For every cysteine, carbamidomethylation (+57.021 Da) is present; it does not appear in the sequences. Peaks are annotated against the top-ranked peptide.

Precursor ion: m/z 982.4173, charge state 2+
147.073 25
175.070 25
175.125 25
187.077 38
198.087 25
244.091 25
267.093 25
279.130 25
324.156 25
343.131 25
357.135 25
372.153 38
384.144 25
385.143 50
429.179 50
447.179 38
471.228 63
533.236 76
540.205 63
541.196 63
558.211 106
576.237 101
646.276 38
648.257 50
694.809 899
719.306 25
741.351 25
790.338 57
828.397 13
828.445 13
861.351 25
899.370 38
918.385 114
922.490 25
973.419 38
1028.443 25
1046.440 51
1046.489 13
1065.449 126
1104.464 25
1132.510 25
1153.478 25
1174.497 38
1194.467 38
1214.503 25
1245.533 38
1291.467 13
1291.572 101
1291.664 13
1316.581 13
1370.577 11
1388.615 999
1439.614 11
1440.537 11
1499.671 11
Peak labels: 1388.615 y14+, 694.809 y14++, 1065.449 y11+, 918.385 y10+, 558.211 b6-H2O+, 576.237 b6+, 1291.572 y13+, 533.236 y5+, 790.338 y8+, 1046.440 b10+, 429.179 b5-H2O+, 648.257 y6+, 372.153 b4-H2O+, 447.179 b5+, 646.276 y13++, 899.370 b9+, 973.419 p-H2O++, 1174.497 b12+, 1245.533 b13+, 175.070 b2+, 244.091 b3-H2O+, 324.156 int(EPP), 719.306 y7+, 1028.443 b10-H2O+, 1316.581 b14+, 1370.577 y14-H2O+
Peptide: SSSQGEPPEFGAAADGDADR, probability 99%
Chemical formula: C79H118N24O35; Mass error: +0.5 ppm; Intensity explained: 80%; Bonds covered: 10 of 19; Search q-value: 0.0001; Observed mass: 1962.820 Da; Residues whose order the peaks leave open: S3-G5, P8-E9, G11-A12, G16-R20

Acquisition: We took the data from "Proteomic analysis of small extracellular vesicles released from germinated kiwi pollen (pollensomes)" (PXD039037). The sample was taken from Actinidia chinensis. Sample details: material: extracellular vesicles from pollen; treatment: germinated pollen; medium: germination medium (10% sucrose, boric acid, calcium nitrate). Enzyme used for proteolysis: trypsin. Measured on TripleTOF 6600.